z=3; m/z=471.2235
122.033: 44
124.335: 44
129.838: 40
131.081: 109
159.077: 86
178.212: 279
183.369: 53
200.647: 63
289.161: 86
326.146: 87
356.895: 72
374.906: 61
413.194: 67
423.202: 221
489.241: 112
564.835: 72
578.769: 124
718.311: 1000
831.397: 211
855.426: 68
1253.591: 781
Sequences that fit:
  GTPTSHIGGDAENR (confidence 0.90)
Modifications: none
Elemental formula: C56H90N20O23
Calculated monoisotopic mass: 1410.6488 Da
Precursor error: -0.1 ppm
Share of listed intensity explained: 77%
Source protein: Nucleolin-like (LOC113493677, A0A7E5VGX7)
Position in protein: 239-252
Taxon: Trichoplusia ni
Assignments: 718.31 is y7+; 1253.59 is y12+; 423.20 is internal-PTSH; 831.40 is y8+; 578.77 is y11++; 489.24 is y4+; 131.08 is a2+; 326.15 is internal-TSH; 159.08 is b2+; 289.16 is y2+

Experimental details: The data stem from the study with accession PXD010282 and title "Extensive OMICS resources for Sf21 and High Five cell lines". The study's record names Spodoptera frugiperda and Trichoplusia ni. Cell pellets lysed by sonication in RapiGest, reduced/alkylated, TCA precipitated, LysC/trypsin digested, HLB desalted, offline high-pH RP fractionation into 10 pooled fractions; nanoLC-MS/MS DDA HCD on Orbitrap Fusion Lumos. Conditions of this sample: strain: High Five; material: cells; extract: tryptic peptides, high pH reversed-phase prefractionated; method: MaxQuant Andromeda peak list, HCD FTMS. Digestion: trypsin. Peaks come from MaxQuant's processed lists, in which most multiply charged fragments are given as 1+.